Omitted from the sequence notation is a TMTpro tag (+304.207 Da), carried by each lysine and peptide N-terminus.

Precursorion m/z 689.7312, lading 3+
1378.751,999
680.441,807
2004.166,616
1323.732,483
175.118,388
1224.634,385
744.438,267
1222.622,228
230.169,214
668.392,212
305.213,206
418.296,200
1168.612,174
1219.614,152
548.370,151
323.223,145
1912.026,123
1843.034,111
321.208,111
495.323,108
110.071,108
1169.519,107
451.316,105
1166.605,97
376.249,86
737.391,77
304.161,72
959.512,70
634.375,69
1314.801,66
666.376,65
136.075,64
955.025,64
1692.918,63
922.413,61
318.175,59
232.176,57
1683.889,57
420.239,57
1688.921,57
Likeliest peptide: LQDDKDPM[Oxidation]LIVR
Conf.: 90%
Calculated monoisotopic mass: 2066.1691 Da
Matched intensity: 31%
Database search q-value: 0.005
Protein match: Single Ig IL-1-related receptor (Sigirr, Q9JLZ8)
Organism: Mus musculus
Neutral mass: 2066.172 Da
Identified fragments: y_1 at 175.118, cleaved tag at 305.213, b_1 at 418.296, y_6-CH4SO at 680.441, y_6 at 744.438, b_6 at 1323.732

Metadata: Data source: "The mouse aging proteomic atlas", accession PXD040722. The sample derives from Mus musculus. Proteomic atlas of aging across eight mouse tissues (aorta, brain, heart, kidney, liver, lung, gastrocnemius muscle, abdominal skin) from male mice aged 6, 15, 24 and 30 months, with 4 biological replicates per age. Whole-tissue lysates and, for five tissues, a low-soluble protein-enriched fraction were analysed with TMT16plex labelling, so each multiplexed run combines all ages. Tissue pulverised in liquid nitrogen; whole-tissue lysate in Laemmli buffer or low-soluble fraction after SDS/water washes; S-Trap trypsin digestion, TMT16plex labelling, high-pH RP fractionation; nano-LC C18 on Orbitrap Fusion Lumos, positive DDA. Conditions of this sample: strain: C57BL/6J; genotype: wild type; mixed in run: ages 6, 15, 24 and 30 months. Enzyme: trypsin. Spectra from Orbitrap Fusion Lumos.